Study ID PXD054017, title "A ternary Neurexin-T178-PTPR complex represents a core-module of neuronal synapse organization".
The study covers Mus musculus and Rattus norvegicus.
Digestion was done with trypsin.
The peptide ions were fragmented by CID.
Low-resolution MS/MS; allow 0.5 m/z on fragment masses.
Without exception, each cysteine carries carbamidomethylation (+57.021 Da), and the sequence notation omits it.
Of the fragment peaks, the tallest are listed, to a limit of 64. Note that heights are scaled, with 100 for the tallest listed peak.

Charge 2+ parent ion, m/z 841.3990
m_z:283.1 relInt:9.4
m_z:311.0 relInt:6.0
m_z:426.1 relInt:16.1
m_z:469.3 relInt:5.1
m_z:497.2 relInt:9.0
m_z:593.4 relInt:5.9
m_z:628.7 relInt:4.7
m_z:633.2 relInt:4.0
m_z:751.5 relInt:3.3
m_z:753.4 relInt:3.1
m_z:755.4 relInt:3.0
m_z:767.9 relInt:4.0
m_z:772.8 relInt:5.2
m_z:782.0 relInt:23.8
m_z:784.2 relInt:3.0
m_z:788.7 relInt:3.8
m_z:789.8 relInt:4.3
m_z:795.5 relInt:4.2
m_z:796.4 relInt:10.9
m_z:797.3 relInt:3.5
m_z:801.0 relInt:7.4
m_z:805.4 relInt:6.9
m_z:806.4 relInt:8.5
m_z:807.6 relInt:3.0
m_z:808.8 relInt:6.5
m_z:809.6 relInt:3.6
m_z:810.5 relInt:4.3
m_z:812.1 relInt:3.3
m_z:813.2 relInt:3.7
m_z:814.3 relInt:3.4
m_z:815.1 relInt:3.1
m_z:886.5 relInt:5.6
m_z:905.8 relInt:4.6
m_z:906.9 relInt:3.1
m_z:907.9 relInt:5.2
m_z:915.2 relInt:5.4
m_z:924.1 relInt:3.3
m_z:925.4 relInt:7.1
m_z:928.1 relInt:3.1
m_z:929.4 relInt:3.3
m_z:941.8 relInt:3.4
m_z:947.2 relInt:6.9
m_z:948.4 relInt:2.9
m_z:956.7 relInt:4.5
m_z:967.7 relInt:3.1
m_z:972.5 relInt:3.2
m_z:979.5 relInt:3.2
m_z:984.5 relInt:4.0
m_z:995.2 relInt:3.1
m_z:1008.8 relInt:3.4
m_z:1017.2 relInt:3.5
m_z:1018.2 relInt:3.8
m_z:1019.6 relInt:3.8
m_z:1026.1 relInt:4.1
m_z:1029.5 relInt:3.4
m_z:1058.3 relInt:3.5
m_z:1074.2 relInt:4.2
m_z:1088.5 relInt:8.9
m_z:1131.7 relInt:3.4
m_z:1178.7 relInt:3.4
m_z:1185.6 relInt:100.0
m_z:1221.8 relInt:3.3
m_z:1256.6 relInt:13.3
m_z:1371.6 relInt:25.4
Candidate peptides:
  FYDAPYEYELMLK, 99%
PTMs: none; Elemental formula: C81H112N14O23S; Calculated mass: 1680.7745 Da; Intensity explained: 49%; Bonds covered: 7 of 12; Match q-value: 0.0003; Precursor neutral mass: 1680.783 Da; Order not shown by the fragments: Y8-K13
What each peak is:
1185.6: y9
1371.6: y11
426.1: b3
1256.6: y10
796.4: y6
283.1: a2
497.2: b4
1088.5: y8
925.4: y7
593.4: y9²⁺
469.3: a4
767.9: y12²⁺
797.3: y6 iso1